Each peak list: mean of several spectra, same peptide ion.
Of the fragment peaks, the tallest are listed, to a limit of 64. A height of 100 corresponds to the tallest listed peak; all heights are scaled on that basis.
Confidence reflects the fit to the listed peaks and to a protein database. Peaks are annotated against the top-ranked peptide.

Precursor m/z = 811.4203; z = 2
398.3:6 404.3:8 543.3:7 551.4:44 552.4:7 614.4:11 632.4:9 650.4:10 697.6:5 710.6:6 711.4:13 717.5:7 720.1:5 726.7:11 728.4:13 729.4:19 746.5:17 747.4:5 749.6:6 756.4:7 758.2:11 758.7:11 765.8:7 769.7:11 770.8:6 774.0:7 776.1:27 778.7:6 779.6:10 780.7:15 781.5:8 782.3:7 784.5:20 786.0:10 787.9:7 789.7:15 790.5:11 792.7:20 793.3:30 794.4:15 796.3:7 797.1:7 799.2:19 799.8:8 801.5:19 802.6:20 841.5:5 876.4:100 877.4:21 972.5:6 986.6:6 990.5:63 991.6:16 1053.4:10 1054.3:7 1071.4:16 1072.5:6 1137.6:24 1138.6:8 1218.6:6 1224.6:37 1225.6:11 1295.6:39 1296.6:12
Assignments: y(3) (404.3) | y(4) (551.4) | y(5) (650.4) | y(7) (876.4) | y(8) (990.5) | y(9) (1137.6) | y(10) (1224.6) | y(11) (1295.6) | y(14)^2 (776.1) | b(5) (398.3) | b(8) (746.5) | b(11) (1071.4) | b(12) (1218.6) | b(7)-H2O (614.4) | b(8)-H2O (728.4) | b(8)-NH3 (729.4) | b(7) or y(5)-H2O (632.4) | parent-H2O^2 (802.6) | y(4) iso1 (552.4) | b(8) iso1 (747.4) | y(7) iso1 (877.4) | y(8) iso1 (991.6) | b(11) iso1 (1072.5) | y(9) iso1 (1138.6) | y(10) iso1 (1225.6) | y(11) iso1 (1296.6)
Call: AVGVASFNPEVFQTR
ID confidence: 99%
Modifications: none; Theoretical neutral mass: 1620.8260 Da; Share of listed intensity explained: 59%; Organism: Schizosaccharomyces pombe; Residues whose order the peaks leave open: V2-V4, P9-E10, Q13-R15

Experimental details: Organism of origin: Schizosaccharomyces pombe. Fragmentation mode: CID. Fragment masses are of low resolution, good to about 0.5 m/z.